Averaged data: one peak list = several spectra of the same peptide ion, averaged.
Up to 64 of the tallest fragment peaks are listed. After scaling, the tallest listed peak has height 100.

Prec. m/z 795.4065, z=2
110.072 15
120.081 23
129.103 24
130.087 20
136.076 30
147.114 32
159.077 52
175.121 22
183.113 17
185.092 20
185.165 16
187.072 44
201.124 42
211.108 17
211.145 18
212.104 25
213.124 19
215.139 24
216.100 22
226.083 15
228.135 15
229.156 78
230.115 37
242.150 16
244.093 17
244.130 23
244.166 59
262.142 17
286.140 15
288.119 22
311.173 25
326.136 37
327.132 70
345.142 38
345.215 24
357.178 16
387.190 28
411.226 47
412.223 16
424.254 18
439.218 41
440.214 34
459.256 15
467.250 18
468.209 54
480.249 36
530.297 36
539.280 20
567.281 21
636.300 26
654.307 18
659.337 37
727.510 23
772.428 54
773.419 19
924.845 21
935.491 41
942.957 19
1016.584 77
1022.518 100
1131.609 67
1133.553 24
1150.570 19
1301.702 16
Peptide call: DATGIDPVS(fo)LIAFDK
Probability correct: 99%
Elemental formula: C71H112N16O25; Theoretical neutral mass: 1588.7985 Da; Taxon: Escherichia coli
Ions assigned: 120.081 F immonium; 129.103 y1-H2O; 130.087 y1-NH3; 147.114 y1; 159.077 a2; 187.072 b2; 212.104 ATG-H2O internal; 230.115 ATG internal; 244.130 y2-H2O; 262.142 y2; 286.140 GID internal; 288.119 b3; 327.132 b4-H2O; 345.142 b4; 387.190 TGID internal; 411.226 y7^2; 440.214 b5-H2O; 480.249 y4

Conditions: Organism of origin: Escherichia coli. MS2 fragmentation method: HCD.